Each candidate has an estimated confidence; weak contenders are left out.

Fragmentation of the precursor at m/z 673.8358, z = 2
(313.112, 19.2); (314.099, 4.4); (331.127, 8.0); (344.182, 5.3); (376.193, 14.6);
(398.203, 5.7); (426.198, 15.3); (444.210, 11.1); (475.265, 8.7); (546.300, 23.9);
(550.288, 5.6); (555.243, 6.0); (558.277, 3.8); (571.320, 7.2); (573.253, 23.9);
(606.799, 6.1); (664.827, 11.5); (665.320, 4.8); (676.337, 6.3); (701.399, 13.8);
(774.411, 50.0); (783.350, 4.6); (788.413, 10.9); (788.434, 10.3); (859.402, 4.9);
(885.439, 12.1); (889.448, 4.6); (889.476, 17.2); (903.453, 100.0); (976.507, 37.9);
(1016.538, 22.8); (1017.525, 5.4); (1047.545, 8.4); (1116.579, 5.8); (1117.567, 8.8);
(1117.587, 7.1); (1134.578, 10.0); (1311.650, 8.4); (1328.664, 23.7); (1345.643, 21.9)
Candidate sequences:
1) NDTIEVEAVNSR: secure, 99%
Mods: none
Calculated monoisotopic mass: 1345.6474 Da
Mass error: +7.2 ppm
Protein: Uncharacterized protein (A0A6M4B797)
Protein positions: 11-22
Ion assignments: 313.112 -> b3-18, 314.099 -> b3-17, 331.127 -> b3, 344.182 -> int TIE, 376.193 -> y3, 426.198 -> b4-18, 444.210 -> b4, 475.265 -> y4, 546.300 -> y5, 550.288 -> y10-18^2, 555.243 -> b5-18, 573.253 -> b5, 664.827 -> prec-18^2, 665.320 -> prec-17^2, 774.411 -> y7, 783.350 -> b7-18, 885.439 -> y8-18, 903.453 -> y8, 1016.538 -> y9, 1117.587 -> y10
Further peaks fit a co-eluting peptide: VNSASTSGLQDLR (2+, m/z 674.35): 701.399 -> y6, 889.476 -> y8, 976.507 -> y9, 1047.545 -> y10, 1134.578 -> y11

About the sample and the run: Proteins extracted in SDT buffer at 95°C, FASP digestion with trypsin, peptides extracted with formic acid/acetonitrile into PEG-preloaded vials; nanoLC (RSLC, 2-column, 108 min) DDA on timsTOF HT. Enzymatic digestion was performed using trypsin. The instrument was timsTOF HT.